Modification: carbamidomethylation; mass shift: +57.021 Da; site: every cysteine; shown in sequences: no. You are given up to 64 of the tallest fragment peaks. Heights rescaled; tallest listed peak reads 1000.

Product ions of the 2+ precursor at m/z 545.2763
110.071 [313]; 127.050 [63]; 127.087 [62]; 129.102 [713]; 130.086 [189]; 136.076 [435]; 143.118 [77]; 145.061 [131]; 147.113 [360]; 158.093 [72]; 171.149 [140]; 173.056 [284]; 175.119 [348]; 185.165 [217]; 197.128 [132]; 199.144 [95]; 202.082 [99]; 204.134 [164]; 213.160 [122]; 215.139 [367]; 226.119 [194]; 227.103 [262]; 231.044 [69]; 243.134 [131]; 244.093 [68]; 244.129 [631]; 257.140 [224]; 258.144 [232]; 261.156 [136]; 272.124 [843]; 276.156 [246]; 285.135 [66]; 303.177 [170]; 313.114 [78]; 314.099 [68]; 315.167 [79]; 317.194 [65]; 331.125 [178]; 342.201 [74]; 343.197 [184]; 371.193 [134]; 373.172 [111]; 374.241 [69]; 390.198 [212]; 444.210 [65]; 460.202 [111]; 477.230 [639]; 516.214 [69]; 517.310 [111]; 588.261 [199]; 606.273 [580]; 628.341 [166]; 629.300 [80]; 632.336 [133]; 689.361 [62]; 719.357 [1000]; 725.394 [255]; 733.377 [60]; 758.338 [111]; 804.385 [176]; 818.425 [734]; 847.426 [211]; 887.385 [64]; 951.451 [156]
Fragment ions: y6+ = 719.36, b3+ = 272.12, y7+ = 818.43, y1-H2O+ = 129.10, y4+ = 477.23, a3+ = 244.13, y5+ = 606.27, int. LE-CO = 215.14, y1+ = 147.11, b2+ = 173.06, y2+ = 276.16, y2-H2O+ = 258.14, int. VL-CO = 185.17, y3+ = 390.20, y5-H2O+ = 588.26, y1-NH3+ = 130.09, a4+ = 343.20, int. ESN = 331.13, int. VV-CO = 171.15, b4+ = 371.19, a2+ = 145.06, int. LE = 243.13, int. VL = 213.16, y4-NH3+ = 460.20, y3-NH3+ = 373.17, int. SN = 202.08, int. VV = 199.14, int. ESN-H2O = 313.11, int. VLE = 342.20, int. NE = 244.09, int. LESN = 444.21
Possible peptides:
  N[+0.9840]GVVLESNEK (confident)
PTMs: deamidation on N1
Elemental formula: C45H76N12O19
Calculated monoisotopic mass: 1088.5350 Da
Precursor mass error: +2.8 ppm
Bond coverage: 8 of 9
Protein match: Titin (TTN, Q8WZ42)
Position in protein: 2743-2752
Measured neutral mass: 1088.538 Da

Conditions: The sample is from Homo sapiens. Experimental condition: clinical group: histologically normal; time: adult; material: heart; extract: basic reversed-phase peptide fractionation; method: basic reversed-phase fractionation, LTQ Orbitrap Elite; fraction: 11. Proteolytic enzyme: trypsin. Fragmentation used: HCD.